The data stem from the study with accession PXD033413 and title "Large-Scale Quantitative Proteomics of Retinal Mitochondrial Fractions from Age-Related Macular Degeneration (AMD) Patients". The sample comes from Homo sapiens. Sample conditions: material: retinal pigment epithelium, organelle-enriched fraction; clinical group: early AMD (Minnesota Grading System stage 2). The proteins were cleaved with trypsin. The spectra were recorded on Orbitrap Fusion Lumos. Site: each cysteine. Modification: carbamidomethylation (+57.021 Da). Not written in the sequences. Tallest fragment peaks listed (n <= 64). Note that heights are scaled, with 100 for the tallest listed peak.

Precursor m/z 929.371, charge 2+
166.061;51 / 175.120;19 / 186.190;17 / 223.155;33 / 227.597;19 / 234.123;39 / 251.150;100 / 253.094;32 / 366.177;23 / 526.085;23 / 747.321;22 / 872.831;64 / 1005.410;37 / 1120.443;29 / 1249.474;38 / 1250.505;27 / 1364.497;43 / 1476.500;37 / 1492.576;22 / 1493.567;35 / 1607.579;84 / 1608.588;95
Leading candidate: IHDQDEDEEEEEGQR
Confidence in the match: 99%
Modified residues: none
Monoisotopic mass: 1856.7297 Da
Matched intensity: 76%
From protein: NSFL1 cofactor p47 (NSFL1C, Q9UNZ2)
Position in protein: 79-93
Organism: Homo sapiens
Measured neutral mass: 1856.727 Da
Specificity: one end was not made by the enzyme
Order taken from the database: E10-Q14
Explained peaks: 175.12 y1, 223.16 a2, 251.15 b2, 253.09 int HD, 366.18 b3, 747.32 y6, 872.83 y14²⁺, 1005.41 y8, 1120.44 y9, 1249.47 y10, 1364.50 y11, 1492.58 y12, 1493.57 y12 iso1, 1607.58 y13, 1608.59 y13 iso1